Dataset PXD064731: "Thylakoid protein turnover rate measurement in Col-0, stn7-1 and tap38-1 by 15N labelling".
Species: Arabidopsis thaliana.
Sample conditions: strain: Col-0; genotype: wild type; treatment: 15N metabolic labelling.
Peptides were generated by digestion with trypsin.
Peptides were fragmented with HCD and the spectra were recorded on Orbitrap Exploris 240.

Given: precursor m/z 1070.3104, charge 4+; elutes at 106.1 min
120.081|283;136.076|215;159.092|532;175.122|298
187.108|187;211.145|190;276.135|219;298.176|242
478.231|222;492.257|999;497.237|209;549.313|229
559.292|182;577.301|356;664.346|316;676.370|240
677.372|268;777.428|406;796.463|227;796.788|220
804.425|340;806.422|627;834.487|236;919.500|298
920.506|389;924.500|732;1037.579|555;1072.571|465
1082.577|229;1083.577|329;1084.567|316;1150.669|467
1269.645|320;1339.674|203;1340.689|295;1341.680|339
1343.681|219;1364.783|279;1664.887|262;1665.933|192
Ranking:
#1 TTFQVVQPINGDPFIGSLETPVTSSPLIAWYLSNLPGYR	90%
Mass error: +1.8 ppm
Explained intensity: 44%
Bond coverage: 10 of 38
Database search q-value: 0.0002
Source protein: Photosystem I reaction center subunit XI, chloroplastic (PSAL, Q9SUI4)
Position in protein: 57-95
Organism: Arabidopsis thaliana
Observed mass: 4277.212 Da
Annotation:
120.081|283 (immonium F);136.076|215 (immonium Y);159.092|532 (immonium W);175.122|298 (y(1))
187.108|187 (?);211.145|190 (?);276.135|219 (?);298.176|242 (int TPV)
478.231|222 (b(4));492.257|999 (y(4));497.237|209 (int PINGD);549.313|229 (?)
559.292|182 (b(5)-H2O);577.301|356 (b(5));664.346|316 (?);676.370|240 (b(6))
677.372|268 (?);777.428|406 (?);796.463|227 (?);796.788|220 (?)
804.425|340 (b(7));806.422|627 (y(7));834.487|236 (?);919.500|298 (y(8))
920.506|389 (?);924.500|732 (?);1037.579|555 (?);1072.571|465 (?)
1082.577|229 (y(9));1083.577|329 (?);1084.567|316 (?);1150.669|467 (?)
1269.645|320 (?);1339.674|203 (y(11));1340.689|295 (y(11) isotope);1341.680|339 (?)
1343.681|219 (?);1364.783|279 (?);1664.887|262 (?);1665.933|192 (?)